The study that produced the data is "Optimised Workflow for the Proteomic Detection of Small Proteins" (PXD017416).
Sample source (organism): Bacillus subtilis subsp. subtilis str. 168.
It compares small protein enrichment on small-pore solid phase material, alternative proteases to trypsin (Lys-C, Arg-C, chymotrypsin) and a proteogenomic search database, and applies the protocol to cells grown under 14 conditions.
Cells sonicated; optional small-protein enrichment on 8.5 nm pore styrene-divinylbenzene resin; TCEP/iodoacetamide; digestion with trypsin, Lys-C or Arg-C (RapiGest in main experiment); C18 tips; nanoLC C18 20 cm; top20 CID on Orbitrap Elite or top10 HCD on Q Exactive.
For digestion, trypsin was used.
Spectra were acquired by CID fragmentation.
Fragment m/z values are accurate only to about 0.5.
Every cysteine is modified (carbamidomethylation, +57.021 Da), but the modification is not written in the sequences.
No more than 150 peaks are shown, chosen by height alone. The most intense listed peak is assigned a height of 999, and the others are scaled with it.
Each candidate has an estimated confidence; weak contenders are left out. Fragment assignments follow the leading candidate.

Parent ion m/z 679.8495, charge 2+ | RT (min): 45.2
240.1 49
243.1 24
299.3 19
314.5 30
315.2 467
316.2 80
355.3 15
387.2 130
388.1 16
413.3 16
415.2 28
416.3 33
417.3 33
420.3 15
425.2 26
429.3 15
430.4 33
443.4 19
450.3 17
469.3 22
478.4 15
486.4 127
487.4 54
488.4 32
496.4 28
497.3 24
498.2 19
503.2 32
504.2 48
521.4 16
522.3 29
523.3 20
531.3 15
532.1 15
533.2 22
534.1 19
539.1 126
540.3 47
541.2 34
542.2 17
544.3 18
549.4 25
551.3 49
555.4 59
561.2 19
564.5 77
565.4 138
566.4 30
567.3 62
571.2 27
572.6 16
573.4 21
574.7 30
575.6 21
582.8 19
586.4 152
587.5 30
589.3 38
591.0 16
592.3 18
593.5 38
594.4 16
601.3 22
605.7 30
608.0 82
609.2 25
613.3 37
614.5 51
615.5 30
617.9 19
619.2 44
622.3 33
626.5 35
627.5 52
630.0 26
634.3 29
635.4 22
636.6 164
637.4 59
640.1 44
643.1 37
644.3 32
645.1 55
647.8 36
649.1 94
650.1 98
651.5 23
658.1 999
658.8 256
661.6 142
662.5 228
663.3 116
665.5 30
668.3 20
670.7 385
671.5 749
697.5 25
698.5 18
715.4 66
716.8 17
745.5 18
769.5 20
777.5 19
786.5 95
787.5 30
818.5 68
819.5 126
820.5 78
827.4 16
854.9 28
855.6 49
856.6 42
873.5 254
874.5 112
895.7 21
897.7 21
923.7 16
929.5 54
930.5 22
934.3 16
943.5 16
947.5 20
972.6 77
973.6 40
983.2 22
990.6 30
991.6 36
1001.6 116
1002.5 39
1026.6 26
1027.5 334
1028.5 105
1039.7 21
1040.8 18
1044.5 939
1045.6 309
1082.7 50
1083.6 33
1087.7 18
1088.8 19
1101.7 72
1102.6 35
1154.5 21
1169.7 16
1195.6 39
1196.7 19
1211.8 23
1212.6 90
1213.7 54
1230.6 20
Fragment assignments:
mz,ion
315.2,y3 +PAK
430.4,y4 +D
586.4,y5 +R
715.4,y6 +E
786.5,y7 +A
873.5,y8 +S
972.6,y9 +V
1101.7,y10 +E
608.0,y11(2+) +I
387.2,b3 +[Carbamyl]-TIE
486.4,b4 +V
573.4,b5 +S
929.5,b8 +AER
1044.5,b9 +D
1212.6,b11 +PA
697.5,y6-H2O
769.5,y7-NH3
855.6,y8-H2O
240.1,b2-H2O
555.4,b5-H2O
1026.6,b9-H2O
1027.5,b9-NH3
1195.6,b11-NH3
670.7,precursor-H2O(2+)
388.1,b3 M+1
487.4,b4 M+1
587.5,y5 M+1
787.5,y7 M+1
874.5,y8 M+1
930.5,b8 M+1
973.6,y9 M+1
1028.5,b9-NH3 M+1
1045.6,b9 M+1
1102.6,y10 M+1
1213.7,b11 M+1
Putative IDs:
1) [Carbamyl]-TIEVSAERDPAK (prob. 90%)
Chemical formula: C56H95N17O22
Calculated monoisotopic mass: 1357.6838 Da
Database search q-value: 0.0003
Protein match: Glyceraldehyde-3-phosphate dehydrogenase 1 (gapA, P09124)
Location: 71-82
Taxon: Bacillus subtilis
Neutral mass: 1357.684 Da